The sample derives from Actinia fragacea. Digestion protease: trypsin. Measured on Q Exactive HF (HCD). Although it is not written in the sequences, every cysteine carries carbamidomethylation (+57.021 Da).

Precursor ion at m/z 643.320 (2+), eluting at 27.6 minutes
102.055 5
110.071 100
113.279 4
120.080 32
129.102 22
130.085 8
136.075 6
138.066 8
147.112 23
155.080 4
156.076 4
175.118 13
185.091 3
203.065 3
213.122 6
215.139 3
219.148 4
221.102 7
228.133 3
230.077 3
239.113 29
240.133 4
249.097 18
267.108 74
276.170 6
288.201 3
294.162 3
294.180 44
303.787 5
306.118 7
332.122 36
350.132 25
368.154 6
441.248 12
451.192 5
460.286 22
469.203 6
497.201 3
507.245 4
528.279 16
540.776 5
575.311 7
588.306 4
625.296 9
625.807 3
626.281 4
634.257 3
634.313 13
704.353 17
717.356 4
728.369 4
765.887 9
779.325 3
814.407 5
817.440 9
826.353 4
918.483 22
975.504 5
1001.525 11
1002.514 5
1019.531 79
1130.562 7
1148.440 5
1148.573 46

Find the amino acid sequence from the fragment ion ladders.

In neutral form, the 2+ precursor at m/z 643.320 has a mass of 1284.625 Da.

y fragments, read from the C-terminus, starting with one water and one proton (19.018):
y1 175.118: +156.100 = R
y 460.286: +285.168 = a gap of unknown composition
y 575.311: +115.025 = D
y 704.353: +129.042 = E
y 817.440: +113.087 = L/I
y 918.483: +101.043 = T
y 1019.531: +101.048 = T
y 1148.573: +129.042 = E
Difference between MH+ and the last y ion: 137.06 = H

b series, N-terminal end first, starting from the mass of a proton (1.007):
b2 267.108: +266.101 = a mass that would fit E + H
b3 368.154: +101.046 = T
b4 469.203: +101.049 = T
b 826.353: +357.150 = a gap of unknown composition

What the steps support is HETTLED[gap 285.168]R; they leave the rest open. Read L as L or I.

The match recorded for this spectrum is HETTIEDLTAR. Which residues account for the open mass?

- LTA: calculated 285.169, observed 285.168
Peptide mass: 1284.631 Da (calculated).

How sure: almost certain
Peak labels:
102.06  immonium E
110.07  immonium H
175.12  y1
215.14  int(TI)
239.11  a2
249.10  b2-H2O
267.11  b2
368.15  b3
451.19  b4-H2O
460.29  y4
469.20  b4
575.31  y5
634.31  prec-H2O++
704.35  y6
817.44  y7
826.35  b7
918.48  y8
1001.53  y9-H2O
1019.53  y9
1130.56  y10-H2O
1148.57  y10